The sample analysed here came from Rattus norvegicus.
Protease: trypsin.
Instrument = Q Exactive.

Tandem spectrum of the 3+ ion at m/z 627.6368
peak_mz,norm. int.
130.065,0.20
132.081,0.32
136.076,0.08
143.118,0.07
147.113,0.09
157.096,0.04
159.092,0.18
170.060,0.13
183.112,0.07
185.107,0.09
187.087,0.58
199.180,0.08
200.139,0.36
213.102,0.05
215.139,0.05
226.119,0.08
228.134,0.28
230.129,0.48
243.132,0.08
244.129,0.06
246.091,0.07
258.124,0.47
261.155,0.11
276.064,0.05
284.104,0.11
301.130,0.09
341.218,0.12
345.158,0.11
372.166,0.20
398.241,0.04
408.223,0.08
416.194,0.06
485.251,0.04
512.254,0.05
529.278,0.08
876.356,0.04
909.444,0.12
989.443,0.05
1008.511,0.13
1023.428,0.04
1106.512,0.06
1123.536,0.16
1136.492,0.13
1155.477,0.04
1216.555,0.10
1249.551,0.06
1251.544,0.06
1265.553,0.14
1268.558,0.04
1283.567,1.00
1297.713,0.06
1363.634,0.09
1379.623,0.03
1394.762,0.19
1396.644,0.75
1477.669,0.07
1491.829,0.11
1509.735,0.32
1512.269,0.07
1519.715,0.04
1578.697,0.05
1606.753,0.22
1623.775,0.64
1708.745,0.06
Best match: AWNLIC[Carbamidomethyl]DVSREEFNK
Posterior probability: 99%
Modifications: carbamidomethylation on C6
Calculated mass: 1879.8887 Da
Error: -0.1 ppm
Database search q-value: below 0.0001
Protein: Arginine--tRNA ligase, cytoplasmic (Rars1, P40329)
Position in protein: 307-321
Protein's organism: Rattus norvegicus
Order not shown by the fragments: A1-W2, S9-E12
Peak identities: y1 = 147.11, y2 = 261.16, y3 = 408.22, y7 = 909.44, y8 = 1008.51, y9 = 1123.54, y10 = 1283.57, y11 = 1396.64, y12 = 1509.74, y13 = 1623.78, b2 = 258.12, b3 = 372.17, b4 = 485.25, y2-17 = 244.13, y9-17 = 1106.51, y10-18 = 1265.55, y11-17 = 1379.62, y13-17 = 1606.75, a2 = 230.13, internal-NL-28 = 200.14, internal-NL = 228.13, internal-C[Carbamidomethyl]D = 276.06, internal-WN = 301.13, internal-NLI = 341.22, imm W = 159.09